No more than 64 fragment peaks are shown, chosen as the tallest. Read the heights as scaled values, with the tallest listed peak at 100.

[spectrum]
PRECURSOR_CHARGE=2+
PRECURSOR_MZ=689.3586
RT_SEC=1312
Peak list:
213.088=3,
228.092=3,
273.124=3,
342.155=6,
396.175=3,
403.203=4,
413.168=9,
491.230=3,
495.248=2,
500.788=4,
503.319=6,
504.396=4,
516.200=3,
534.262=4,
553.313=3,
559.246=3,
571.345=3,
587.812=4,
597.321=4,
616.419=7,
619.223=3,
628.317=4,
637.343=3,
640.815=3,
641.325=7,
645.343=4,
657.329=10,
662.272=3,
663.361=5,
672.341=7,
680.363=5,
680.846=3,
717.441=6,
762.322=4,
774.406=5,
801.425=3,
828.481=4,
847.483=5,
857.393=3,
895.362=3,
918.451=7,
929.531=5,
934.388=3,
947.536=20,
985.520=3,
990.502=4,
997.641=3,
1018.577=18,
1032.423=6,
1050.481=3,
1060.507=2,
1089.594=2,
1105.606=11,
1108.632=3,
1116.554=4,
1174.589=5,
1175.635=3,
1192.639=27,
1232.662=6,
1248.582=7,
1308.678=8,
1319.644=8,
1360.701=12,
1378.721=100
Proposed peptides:
1. ANSSATETIN(deam)KLK, tentative
Observed mass: 1376.703 Da
Annotation:
- b3, 273.124
- y9-H2O^2+, 500.788
- y4, 503.319
- y10^2+, 553.313
- y11-H2O^2+, 587.812
- y12-NH3^2+, 645.343
- precursor-H2O^2+, 680.363
- precursor-NH3^2+, 680.846
- y6, 717.441
- b8, 762.322
- y7-H2O, 828.481
- b9-H2O, 857.393
- y8-H2O, 929.531
- y8, 947.536
- y9, 1018.577
- y10, 1105.606
- y11, 1192.639

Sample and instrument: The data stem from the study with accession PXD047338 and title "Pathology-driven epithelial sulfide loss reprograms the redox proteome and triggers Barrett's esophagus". Origin (species): Homo sapiens. Conditions of this sample: material: esophageal biopsy. Proteolysis was carried out with trypsin. Source instrument: timsTOF Pro 2.